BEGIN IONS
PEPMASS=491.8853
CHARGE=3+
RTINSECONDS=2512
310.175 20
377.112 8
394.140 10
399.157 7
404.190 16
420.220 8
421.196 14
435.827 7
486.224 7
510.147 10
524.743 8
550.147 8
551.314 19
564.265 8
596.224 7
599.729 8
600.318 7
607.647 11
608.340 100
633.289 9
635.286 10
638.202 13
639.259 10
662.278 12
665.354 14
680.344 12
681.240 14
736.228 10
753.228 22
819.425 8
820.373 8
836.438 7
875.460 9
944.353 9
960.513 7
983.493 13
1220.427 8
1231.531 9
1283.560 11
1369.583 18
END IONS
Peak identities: 608.340 [y5] | 753.228 [b7] | 310.175 [y2] | 551.314 [y4] | 421.196 [y3-NH3] | 638.202 [b6] | 510.147 [b5] | 1231.531 [y10] | 819.425 [y7-NH3] | 420.220 [y3-H2O] | 836.438 [y7]
Rank 1: NAGNEQDLGIQYK with an aluminium ion in place of three protons (+23.958 Da) (unlocalised) (fairly high, 90%)
Protein: Catenin alpha-1 (CTNNA1, P35221)
Observed mass: 1472.634 Da

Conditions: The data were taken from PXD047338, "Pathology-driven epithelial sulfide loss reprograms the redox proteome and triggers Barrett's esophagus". The analysed material came from Homo sapiens. Sample details: material: esophageal biopsy. The enzyme used for digestion was trypsin. The mass spectrometer was timsTOF Pro 2.